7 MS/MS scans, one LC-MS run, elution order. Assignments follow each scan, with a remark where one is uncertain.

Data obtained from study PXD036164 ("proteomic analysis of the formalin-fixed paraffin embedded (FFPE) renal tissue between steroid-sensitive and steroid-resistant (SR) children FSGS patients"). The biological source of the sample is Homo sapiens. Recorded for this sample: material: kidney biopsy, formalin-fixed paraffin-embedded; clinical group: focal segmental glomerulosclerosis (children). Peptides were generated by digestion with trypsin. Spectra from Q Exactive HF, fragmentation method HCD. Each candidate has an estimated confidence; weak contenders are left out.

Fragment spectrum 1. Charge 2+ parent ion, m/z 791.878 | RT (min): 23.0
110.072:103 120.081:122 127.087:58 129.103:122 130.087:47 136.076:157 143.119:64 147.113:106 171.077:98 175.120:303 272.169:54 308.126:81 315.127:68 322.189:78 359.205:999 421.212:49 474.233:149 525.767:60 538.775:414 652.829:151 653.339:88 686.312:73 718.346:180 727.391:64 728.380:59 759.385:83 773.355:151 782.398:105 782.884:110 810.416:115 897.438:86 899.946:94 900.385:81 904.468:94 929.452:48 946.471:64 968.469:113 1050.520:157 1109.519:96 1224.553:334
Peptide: YDLDFK(+28.03)SPDDPSR
How sure: 85%
Other candidates: nothing close
Molecular formula: C70H103N17O25
Intensity explained: 58%
Order not fixed by the main ion series: Y1-D2, L3-D4, F5-K6, P8-D9, P11-S12
Fragment annotation: 359.205 y3 | 538.775 y9(2+) | 1224.553 b10 | 175.120 y1 | 136.076 immonium Y | 773.355 y7 | 652.829 y11(2+) | 474.233 y4 | 120.081 immonium F | 810.416 b6 | 1109.519 b9 | 897.438 b7 | 686.312 y6

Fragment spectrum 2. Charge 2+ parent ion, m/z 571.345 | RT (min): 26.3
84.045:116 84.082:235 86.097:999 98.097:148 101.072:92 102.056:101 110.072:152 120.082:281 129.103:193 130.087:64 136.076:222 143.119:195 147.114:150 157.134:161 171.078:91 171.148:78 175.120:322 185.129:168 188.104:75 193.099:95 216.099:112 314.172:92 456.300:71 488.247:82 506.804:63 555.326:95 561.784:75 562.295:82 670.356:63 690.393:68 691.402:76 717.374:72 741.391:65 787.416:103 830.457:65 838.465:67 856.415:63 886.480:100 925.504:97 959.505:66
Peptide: K(+14.02)LVWIPSER
How sure: 75%
Other candidates: nothing close
Fragment annotation: 86.097 immonium L/I | 175.120 y1 | 84.045 immonium E-H2O | 787.416 y6 | 102.056 immonium E | 886.480 y7 | 488.247 y4

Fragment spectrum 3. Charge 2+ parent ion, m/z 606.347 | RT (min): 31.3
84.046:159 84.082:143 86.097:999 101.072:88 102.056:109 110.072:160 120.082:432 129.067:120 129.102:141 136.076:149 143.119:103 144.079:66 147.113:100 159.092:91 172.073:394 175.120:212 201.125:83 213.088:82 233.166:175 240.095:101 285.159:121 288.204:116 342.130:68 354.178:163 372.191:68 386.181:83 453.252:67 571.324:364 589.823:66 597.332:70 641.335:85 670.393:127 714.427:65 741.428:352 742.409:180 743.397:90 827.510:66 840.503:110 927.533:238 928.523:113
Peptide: (+57.02)-GGLSVAVPGEIR
How sure: 70%
Other candidates: nothing close
Fragment annotation: 86.097 immonium L/I | 172.073 b2 | 571.324 y5 | 741.428 y7 | 927.533 y9 | 175.120 y1 | 354.178 b4-H2O | 84.046 immonium E-H2O | 670.393 y6 | 285.159 b3 | 288.204 y2 | 840.503 y8 | 102.056 immonium E | 201.125 internal LS | 372.191 b4 | 453.252 b5-H2O | 144.079 a2

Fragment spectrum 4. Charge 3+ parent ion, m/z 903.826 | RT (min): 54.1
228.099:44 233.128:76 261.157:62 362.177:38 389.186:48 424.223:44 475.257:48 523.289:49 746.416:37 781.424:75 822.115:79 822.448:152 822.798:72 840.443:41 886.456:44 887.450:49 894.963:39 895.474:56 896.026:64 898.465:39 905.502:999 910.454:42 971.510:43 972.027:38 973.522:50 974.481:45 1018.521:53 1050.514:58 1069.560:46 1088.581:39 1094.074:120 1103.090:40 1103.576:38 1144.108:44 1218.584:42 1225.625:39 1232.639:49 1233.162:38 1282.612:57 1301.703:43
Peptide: unidentified

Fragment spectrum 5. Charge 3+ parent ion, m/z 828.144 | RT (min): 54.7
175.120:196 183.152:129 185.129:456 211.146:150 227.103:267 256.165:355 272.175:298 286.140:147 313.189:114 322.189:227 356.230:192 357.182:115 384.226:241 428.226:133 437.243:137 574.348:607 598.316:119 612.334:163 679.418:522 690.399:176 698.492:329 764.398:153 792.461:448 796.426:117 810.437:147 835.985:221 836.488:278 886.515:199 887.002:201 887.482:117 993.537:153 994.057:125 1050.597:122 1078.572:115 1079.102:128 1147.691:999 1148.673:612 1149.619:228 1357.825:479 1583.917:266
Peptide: no reliable match

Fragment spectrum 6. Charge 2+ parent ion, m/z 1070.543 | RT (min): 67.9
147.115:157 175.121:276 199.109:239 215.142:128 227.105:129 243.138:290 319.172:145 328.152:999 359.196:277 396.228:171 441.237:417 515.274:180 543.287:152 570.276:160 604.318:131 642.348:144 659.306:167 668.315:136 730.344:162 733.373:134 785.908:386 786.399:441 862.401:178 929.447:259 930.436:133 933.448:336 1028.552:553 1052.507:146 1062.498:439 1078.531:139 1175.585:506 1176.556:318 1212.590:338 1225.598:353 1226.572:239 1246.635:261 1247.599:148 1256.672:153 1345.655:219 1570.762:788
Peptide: (+27.99)-GLELEPGAGLFVAQAGGADPDK
How sure: 90%
Other candidates: nothing close
Molecular formula: C94H146N24O33
Intensity explained: 50%
Order not fixed by the main ion series: G1-L2, P6-A8, G9-L10, F11-V12, A13-Q14, G16-D19, P20-D21
Fragment annotation: 328.152 b3 | 1570.762 y17 | 1175.585 y12 | 441.237 b4 | 785.908 y17(2+) | 243.138 internal LE | 359.196 y3 | 929.447 y10 | 199.109 b2 | 1345.655 y14 | 396.228 internal PGAGL | 659.306 y7 | 730.344 y8 | 570.276 b5 | 147.115 y1 | 227.105 internal EP | 215.142 internal LE-CO

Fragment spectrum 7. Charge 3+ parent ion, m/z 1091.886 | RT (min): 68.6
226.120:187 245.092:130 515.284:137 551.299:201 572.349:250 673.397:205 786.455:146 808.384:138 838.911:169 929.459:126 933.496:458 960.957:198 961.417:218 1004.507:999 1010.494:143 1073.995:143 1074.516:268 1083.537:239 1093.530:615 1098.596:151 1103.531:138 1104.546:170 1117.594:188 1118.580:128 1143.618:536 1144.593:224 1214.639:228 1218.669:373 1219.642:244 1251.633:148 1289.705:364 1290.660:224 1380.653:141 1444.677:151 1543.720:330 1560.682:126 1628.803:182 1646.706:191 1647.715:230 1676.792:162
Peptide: unidentified